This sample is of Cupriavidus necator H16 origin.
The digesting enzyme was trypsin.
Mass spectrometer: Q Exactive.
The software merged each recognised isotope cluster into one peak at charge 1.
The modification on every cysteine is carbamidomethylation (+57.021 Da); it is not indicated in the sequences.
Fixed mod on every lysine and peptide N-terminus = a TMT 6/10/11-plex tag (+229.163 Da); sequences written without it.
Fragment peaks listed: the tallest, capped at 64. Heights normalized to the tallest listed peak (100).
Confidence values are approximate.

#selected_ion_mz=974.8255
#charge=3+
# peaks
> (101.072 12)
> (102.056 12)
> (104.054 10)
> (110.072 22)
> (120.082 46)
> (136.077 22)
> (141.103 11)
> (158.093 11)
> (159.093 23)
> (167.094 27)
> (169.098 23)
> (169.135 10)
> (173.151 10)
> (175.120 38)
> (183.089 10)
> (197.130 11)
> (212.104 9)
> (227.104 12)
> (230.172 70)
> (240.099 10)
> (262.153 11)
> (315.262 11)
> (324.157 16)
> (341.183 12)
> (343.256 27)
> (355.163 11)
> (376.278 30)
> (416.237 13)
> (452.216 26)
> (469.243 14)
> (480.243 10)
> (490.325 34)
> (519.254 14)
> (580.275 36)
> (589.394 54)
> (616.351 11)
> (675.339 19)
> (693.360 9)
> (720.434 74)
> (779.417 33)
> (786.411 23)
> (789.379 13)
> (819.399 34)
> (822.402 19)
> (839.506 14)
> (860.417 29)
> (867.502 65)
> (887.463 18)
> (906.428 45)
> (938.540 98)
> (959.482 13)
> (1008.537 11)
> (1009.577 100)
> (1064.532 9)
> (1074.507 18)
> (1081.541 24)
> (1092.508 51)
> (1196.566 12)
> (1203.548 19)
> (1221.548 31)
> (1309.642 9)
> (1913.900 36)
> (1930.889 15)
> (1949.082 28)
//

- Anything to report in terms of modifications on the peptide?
  No, none.

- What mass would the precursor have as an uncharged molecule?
  It is 2921.455 Da, since (m/z − 1.00728) × 3 gives that value.

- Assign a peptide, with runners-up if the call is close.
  {"LFVMFAAPPEQQLEWSGSGVEGASR": "secure"}

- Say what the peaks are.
  175.12 y1, 262.15 y2, 519.25 y5, 675.34 y7, 819.40 y9, 906.43 y10, 1092.51 y11, 1221.55 y12, 1913.90 y18, 343.26 b1, 490.33 b2, 589.39 b3, 720.43 b4, 867.50 b5, 938.54 b6, 1009.58 b7, 158.09 y1-NH3, 1074.51 y11-H2O, 1203.55 y12-H2O, 315.26 a1, 839.51 a5, 141.10 AP-CO internal, 169.10 AP internal, 227.10 PE internal, 324.16 PPE internal, 355.16 PEQ internal, 452.22 PPEQ internal, 580.28 PPEQQ internal, 693.36 PPEQQL internal, 101.07 Imm-Q, 102.06 Imm-E, 104.05 Imm-M, 120.08 Imm-F, 159.09 Imm-W, 230.17 tag ion

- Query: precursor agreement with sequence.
  Error in ppm: -1.3 (calculated m/z 974.8268).

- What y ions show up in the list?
  y1, y2, y5, y7, y9, y10, y11, y12 and y18.